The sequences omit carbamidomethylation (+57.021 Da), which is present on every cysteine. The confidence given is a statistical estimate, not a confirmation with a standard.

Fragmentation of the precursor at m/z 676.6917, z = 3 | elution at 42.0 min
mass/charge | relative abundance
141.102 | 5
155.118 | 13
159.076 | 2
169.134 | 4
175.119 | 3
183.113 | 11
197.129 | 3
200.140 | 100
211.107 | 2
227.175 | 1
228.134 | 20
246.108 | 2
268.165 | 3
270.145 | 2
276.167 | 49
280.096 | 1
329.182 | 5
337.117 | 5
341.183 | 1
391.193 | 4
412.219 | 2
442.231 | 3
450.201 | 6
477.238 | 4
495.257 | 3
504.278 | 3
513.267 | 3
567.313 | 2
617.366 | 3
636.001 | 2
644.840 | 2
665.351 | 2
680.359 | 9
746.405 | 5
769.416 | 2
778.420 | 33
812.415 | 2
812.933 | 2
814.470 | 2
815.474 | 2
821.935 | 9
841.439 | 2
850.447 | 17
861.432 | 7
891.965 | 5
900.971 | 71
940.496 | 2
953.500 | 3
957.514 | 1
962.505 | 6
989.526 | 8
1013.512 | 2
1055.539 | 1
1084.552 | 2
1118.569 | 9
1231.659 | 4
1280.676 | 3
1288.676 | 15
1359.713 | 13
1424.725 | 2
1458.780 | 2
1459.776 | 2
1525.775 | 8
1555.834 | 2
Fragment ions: 175.12 y1 +R, 276.17 y2 +T, 391.19 y3 +D, 504.28 y4 +I, 617.37 y5 +L, 746.41 y6 +E, 861.43 y7 +D, 989.53 y8 +K, 1118.57 y9 +E, 1231.66 y10 +L, 1288.68 y11 +G, 644.84 y11^2, 1359.71 y12 +A, 680.36 y12^2, 1458.78 y13 +V, 1555.83 y14 +P, 778.42 y14^2, 821.94 y15^2 +S, 850.45 y16^2 +G, 900.97 y17^2 +T, 957.51 y18^2 +I, 228.13 b2 +NI, 329.18 b3 +T, 769.42 y14-H2O^2, 812.93 y15-H2O^2, 841.44 y16-H2O^2, 891.97 y17-H2O^2, 211.11 b2-NH3, 200.14 a2, 159.08 int(TG), 169.13 int(PV-CO), 197.13 int(PV), 227.18 int(LI), 246.11 int(TGS), 268.17 int(PVA), 341.18 int(GSPV), 567.31 int(PVAGLE), 1459.78 y13+i
Assignment: NITGSPVAGLEKDELIDTR
How sure: firm, 99%
Modified residues: none; Share of listed intensity explained: 82%; Cleavages seen: 18 of 18; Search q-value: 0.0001; Order not shown by the fragments: none

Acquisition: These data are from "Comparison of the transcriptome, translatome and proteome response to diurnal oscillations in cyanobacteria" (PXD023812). The sample was sourced from Synechocystis sp. PCC 6803 substr. GT-I. The sample: strain: PCC 6803 substrain GT-I; material: cells; medium: BG-11; setting: turbidostat photobioreactor, artificial day-night light regime, 7% CO2. Enzyme used for proteolysis: trypsin. Fragmentation by HCD; spectra measured on Q Exactive HF.